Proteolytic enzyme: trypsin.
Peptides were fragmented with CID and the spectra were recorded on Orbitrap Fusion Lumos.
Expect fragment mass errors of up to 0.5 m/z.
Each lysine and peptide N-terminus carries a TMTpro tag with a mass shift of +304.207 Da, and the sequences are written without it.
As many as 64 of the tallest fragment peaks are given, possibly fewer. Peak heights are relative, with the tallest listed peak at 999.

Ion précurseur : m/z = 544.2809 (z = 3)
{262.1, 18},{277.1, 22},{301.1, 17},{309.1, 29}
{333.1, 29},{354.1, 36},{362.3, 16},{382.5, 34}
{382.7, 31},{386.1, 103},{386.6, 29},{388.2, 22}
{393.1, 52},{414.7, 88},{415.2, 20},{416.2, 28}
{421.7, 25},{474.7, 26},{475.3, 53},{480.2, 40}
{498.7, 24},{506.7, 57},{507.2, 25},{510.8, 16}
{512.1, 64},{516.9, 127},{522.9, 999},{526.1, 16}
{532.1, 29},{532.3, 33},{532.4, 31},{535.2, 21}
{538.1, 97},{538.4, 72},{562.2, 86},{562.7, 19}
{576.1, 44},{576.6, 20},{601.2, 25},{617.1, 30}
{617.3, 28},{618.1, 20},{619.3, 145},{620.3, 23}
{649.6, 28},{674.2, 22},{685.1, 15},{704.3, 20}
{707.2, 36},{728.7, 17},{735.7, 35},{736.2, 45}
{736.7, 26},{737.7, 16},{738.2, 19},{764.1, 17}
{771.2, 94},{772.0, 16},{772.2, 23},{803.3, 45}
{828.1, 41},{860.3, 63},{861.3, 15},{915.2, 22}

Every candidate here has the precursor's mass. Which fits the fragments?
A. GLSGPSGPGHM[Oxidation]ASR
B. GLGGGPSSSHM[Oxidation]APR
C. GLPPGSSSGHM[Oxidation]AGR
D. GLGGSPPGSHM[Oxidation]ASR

A = GLSGPSGPGHM[Oxidation]ASR. Matching b and y ions: 23 for A, 4 for B, 3 for C and 13 for D.

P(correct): 99%
Fragment ions: [(333.1, "y(3)+"), (480.2, "y(4)+"), (617.1, "y(5)+"), (674.2, "y(6)+"), (771.2, "y(7)+"), (386.1, "y(7)++"), (828.1, "y(8)+"), (414.7, "y(8)++"), (915.2, "y(9)+"), (506.7, "y(10)++"), (535.2, "y(11)++"), (475.3, "b(2)+"), (562.2, "b(3)+"), (619.3, "b(4)+"), (803.3, "b(6)+"), (860.3, "b(7)+"), (601.2, "b(4)-H2O+"), (538.1, "precursor-H2O+++"), (620.3, "b(4)+ M+1"), (861.3, "b(7)+ M+1")]